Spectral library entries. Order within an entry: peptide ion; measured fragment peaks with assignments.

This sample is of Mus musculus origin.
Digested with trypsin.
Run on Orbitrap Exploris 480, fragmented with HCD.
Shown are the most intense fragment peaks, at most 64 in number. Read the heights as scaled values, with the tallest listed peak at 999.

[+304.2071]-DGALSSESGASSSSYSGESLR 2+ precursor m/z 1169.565
156.320=29
161.301=37
175.121=199 (y1)
226.611=55
230.172=70
233.182=66
233.189=31
244.095=33
246.158=32
248.671=36
305.217=97 (cleaved tag)
314.556=33
342.448=29
348.260=48
371.587=34
375.239=184 (y3)
420.101=36
420.245=907 (b1)
477.266=76 (b2)
520.310=84 (a3)
531.714=34
548.304=163 (b3)
561.304=84 (y5)
576.885=34
633.393=57 (a4)
656.540=34
661.391=142 (b4)
673.643=32
748.424=62 (b5)
811.403=51 (y7)
898.433=37 (y8)
936.506=41 (a7)
964.502=80 (b7)
1057.159=34
1072.610=46
1073.500=58
1108.555=40 (b9)
1152.770=67
1155.559=74
1159.535=75 (y11)
1161.056=205 (parent-NH3^2+)
1173.184=34
1179.594=49 (b10)
1288.597=90
1357.613=46
1374.627=118 (y14)
1375.630=204
1504.680=36
1591.703=110
1677.738=43 (y17)
1678.738=186
1684.304=41
1791.829=81
1901.874=143
1918.884=170 (y20)
1919.883=999
1954.500=35
2034.907=99
2107.940=38
2160.964=84
2176.982=68
2177.985=227
2178.983=401
2184.994=99
Probability: 99%

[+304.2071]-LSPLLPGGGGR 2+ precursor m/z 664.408
136.077=26
158.094=30 (y1-NH3)
172.109=23
175.120=103 (y1)
183.151=30
211.146=40
212.105=32 (int(PGG))
230.172=164
233.182=23
269.127=45 (int(PGGG))
298.179=45 (int(SPL))
304.233=23
305.216=157 (cleaved tag)
326.148=45 (int(PGGGG))
343.176=60
344.159=25
346.186=22 (y4)
390.307=225 (a1)
418.302=350 (b1)
440.229=148
451.325=36
466.208=93
477.340=29 (a2)
483.235=242 (y6-NH3)
487.325=37 (b2-H2O)
500.262=360 (y6)
505.335=228 (b2)
533.331=114
551.340=63
596.320=60 (y7-NH3)
613.347=92 (y7)
645.443=26
655.405=30 (parent-H2O^2+)
673.438=31
687.479=86 (a4)
715.473=260 (b4)
726.431=38 (y8)
800.563=40 (a5)
806.458=34 (y9-NH3)
823.485=339 (y9)
828.558=146 (b5)
892.508=22 (y10-H2O)
910.518=349 (y10)
1023.604=76
1080.628=41
1095.635=22
1096.641=27
1098.648=104
1149.654=38
1150.652=47
1152.661=47
1153.664=58
1154.670=96
1155.671=119
1165.677=114
1166.676=292
1167.675=398
1170.686=525
1171.689=672
1172.693=999
1194.675=22
1198.684=33
1199.684=41
1200.685=70
Probability: 99%

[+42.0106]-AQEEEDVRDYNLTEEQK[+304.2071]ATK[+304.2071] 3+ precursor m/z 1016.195
211.327=110
230.172=774
233.182=116
242.116=350 (b2)
261.755=112
305.217=241 (cleaved tag)
371.159=277 (b3)
388.292=294
443.860=114
451.325=568 (y1)
500.202=138 (b4)
541.780=111
547.840=260
548.343=262
552.373=519 (y2)
559.819=115
565.372=132
592.391=264 (y5^2+)
623.410=443 (y3)
656.914=193 (y6^2+)
676.731=113
721.431=131 (y7^2+)
735.749=119
768.440=140
768.774=407
825.498=151
885.526=170 (y10^2+)
934.538=118
967.533=166
1005.051=119
1010.524=247 (parent-NH3^3+)
1066.084=140
1071.596=218
1072.591=237
1074.096=212
1074.596=563
1094.674=315
1114.476=224 (b9)
1115.477=486
1212.588=218 (b17^2+)
1299.139=161
1363.687=112
1372.696=127
1399.699=119
1410.211=207
1412.771=116
1432.506=118
1434.719=183
1437.226=220
1437.720=541
1442.717=148
1443.228=588
1445.725=999
1460.237=123
1469.234=127
1476.677=121
1477.676=157
1505.669=135
1507.177=126
1544.671=125
1734.761=187 (b14)
1863.802=143 (b15)
2366.573=132
2988.153=128
Probability: 99%

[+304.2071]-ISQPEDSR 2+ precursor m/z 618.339
138.483=31
158.094=75 (y1-NH3)
167.917=32
175.120=210 (y1)
199.073=33
214.501=33
219.513=37
227.105=38
230.172=79
232.179=44
233.062=34
245.127=40 (y2-NH3)
248.196=43
255.148=78
262.153=999 (y2)
270.147=32
286.541=32
291.068=69
294.958=31
305.217=67 (cleaved tag)
342.133=70 (int(PED))
360.155=48 (y3-NH3)
377.181=44 (y3)
390.307=70 (a1)
418.302=149 (b1)
421.059=33
422.901=33
451.325=32
505.302=34
505.335=78 (b2)
525.236=37
543.246=52
548.377=35
558.873=35
573.340=76
577.949=32
586.251=93 (y5-NH3)
590.391=31
596.330=38
603.278=67 (y5)
605.398=35 (a3)
615.385=60 (b3-H2O)
633.395=108 (b3)
662.348=51
663.351=58
818.371=86 (y7)
946.814=33
974.523=106 (b6)
1006.503=66
1030.782=31
1057.507=56
1061.524=62
1063.528=55
1073.532=138
1074.531=333
1075.529=451
1078.544=208
1079.549=339
1080.548=479
1103.521=44
1109.553=40
1160.816=31
1226.288=32
1252.406=32
Probability: 99%